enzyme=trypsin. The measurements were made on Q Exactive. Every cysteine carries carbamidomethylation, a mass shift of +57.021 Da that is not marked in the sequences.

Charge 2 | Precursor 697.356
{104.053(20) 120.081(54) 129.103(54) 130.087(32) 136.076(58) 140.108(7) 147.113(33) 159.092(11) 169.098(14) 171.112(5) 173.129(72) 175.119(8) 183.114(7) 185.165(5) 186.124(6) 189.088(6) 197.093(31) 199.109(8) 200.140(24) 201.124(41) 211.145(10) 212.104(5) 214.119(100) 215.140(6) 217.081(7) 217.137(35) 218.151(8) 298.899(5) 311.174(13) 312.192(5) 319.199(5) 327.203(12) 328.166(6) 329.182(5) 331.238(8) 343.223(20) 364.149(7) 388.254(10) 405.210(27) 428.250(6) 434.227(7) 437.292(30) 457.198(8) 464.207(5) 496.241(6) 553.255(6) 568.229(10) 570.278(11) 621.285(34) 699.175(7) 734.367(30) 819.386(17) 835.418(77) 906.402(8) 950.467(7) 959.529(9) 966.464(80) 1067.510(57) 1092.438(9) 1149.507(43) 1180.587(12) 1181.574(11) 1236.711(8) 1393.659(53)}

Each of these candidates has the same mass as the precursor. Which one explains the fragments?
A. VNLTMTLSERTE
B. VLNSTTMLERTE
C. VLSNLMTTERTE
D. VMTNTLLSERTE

Option: A; peptide: VNLTMTLSERTE.

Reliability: 0.99
Fragment ions: {"M immonium": 104.053, "a2": 186.124, "b2-NH3": 197.093, "b2": 214.119, "NLT-H2O internal": 311.174, "b3": 327.203, "NLT internal": 329.182, "y3": 405.210, "b4": 428.250, "y5": 621.285, "y6": 734.367, "y7": 835.418, "y8": 966.464, "y9": 1067.510, "y10": 1180.587}